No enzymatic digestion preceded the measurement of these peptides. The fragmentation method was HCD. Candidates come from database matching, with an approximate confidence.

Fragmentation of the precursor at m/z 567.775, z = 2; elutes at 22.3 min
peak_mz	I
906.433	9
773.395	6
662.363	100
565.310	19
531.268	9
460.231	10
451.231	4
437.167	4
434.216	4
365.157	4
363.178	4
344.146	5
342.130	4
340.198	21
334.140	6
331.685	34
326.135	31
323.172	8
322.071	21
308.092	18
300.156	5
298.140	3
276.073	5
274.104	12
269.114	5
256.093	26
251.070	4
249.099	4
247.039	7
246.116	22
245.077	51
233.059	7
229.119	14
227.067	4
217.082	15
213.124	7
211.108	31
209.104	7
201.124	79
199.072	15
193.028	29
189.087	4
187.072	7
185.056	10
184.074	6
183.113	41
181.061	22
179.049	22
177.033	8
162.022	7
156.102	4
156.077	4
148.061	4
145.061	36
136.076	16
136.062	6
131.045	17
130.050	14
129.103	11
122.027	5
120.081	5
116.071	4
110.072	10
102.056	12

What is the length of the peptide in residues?
Its length is 10 residues.

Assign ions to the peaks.
340.198 [y3]; 565.310 [y5]; 662.363 [y6]; 331.685 [y6++]; 906.433 [y8]; 229.119 [b2]; 344.146 [b3]; 451.231 [y4-NH3]; 323.172 [y6-NH3++]; 773.395 [y7-H2O]; 211.108 [b2-H2O]; 326.135 [b3-H2O]; 102.056 [a1]; 201.124 [a2]; 209.104 [int HA]; 217.082 [int DE-CO]; 227.067 [int DE-H2O]; 245.077 [int DE]; 342.130 [int DEP]; 363.178 [int PQH]; 434.216 [int PQHA]; 460.231 [int PPQH]; 531.268 [int PPQHA]; 110.072 [imm. H]

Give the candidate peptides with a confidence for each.
1. EVDEPPQHAL 0.99

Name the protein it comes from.
Phosphatidylethanolamine-binding protein 1 (Pebp1, P70296), residues 16 to 25.